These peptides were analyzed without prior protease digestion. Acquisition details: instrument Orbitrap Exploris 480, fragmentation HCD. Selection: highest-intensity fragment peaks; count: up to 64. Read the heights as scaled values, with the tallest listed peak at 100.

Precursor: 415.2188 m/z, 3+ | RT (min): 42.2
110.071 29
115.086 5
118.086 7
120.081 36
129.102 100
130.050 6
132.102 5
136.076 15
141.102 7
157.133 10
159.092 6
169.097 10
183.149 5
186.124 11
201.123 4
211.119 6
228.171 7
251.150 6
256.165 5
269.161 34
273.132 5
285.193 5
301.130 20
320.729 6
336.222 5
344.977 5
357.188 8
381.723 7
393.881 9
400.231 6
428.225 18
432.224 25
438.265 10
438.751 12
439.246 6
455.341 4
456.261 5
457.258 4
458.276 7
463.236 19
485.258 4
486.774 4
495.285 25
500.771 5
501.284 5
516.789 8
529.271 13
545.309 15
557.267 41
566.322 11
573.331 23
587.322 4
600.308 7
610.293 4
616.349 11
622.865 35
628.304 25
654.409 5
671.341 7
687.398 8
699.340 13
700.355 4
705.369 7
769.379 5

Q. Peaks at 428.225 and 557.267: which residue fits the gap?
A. For a gap of 129.042, the match is glutamate (E), with residue mass 129.043.

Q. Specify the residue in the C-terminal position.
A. The residue is leucine or isoleucine (L/I).

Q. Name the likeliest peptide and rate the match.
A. AREAEAAIYHL
Match confidence: almost certain, 99%

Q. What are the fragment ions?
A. 132.102 (y1); 269.161 (y2); 432.224 (y3); 545.309 (y4); 616.349 (y5); 357.188 (b3); 428.225 (b4); 557.267 (b5); 628.304 (b6); 699.340 (b7); 251.150 (y2-H2O); 211.119 (b2-NH3); 610.293 (b6-H2O); 400.231 (a4); 529.271 (a5); 600.308 (a6); 256.165 (internal AAI); 110.071 (immonium H); 136.076 (immonium Y)